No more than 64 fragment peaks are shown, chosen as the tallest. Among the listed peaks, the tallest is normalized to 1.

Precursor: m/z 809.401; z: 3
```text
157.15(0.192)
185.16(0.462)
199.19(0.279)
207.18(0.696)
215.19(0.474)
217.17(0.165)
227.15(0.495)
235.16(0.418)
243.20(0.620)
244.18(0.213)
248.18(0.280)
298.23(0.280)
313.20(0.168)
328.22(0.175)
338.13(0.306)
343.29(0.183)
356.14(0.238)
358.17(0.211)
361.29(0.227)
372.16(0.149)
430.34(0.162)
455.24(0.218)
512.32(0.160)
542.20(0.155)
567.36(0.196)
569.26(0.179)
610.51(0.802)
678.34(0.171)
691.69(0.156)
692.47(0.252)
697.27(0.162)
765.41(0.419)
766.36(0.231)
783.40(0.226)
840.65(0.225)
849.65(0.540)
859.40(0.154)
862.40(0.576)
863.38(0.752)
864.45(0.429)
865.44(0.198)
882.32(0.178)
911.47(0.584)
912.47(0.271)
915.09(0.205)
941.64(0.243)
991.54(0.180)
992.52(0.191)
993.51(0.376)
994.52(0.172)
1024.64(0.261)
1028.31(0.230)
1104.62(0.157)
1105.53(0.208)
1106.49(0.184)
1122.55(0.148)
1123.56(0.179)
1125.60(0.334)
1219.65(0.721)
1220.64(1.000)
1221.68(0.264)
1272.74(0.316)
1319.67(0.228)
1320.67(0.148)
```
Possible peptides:
  LEEPEMPSQLFTLGASEHSPVK 0.99
Modifications: none; Calculated monoisotopic mass: 2425.1835 Da; Bond coverage: 13 of 21; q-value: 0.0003; Organism: Mus musculus; Neutral mass: 2425.181 Da; Residues the ladder does not order: L1-E2, P7-L10, G14-A15, S16-E17, P20-K22
Fragment annotation: 610.51 = y17+++, 243.20 = b2, 911.47 = y9, 849.65 = y16++, 215.19 = a2, 235.16 = b4++, 1125.60 = y11, 1272.74 = y12, 912.47 = y9 M+1, 1024.64 = y10, 1028.31 = y19++, 783.40 = y7, 840.65 = y16-H2O++, 915.09 = y17++, 567.36 = y5, 343.29 = y3, 678.34 = y6-H2O, 430.34 = y4, 372.16 = b3

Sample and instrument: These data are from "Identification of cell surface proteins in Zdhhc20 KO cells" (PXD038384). Biological source: Mus musculus. ZDHHC20, a palmitoyl transferase found in an shRNA screen to promote the metastatic outgrowth of pancreatic cancer cells, was knocked out by CRISPR/Cas9 in mouse pancreatic cancer cells. The cell surface proteome of the knockout cells was compared with that of the parental cells. Conditions of this sample: material: pancreatic cancer cells; genotype: wild type (parental); extract: cell surface biotinylation enrichment. Cleavage enzyme: trypsin. How were the spectra acquired? On Orbitrap Fusion Lumos, using HCD. Low-resolution MS/MS; allow 0.5 m/z on fragment masses.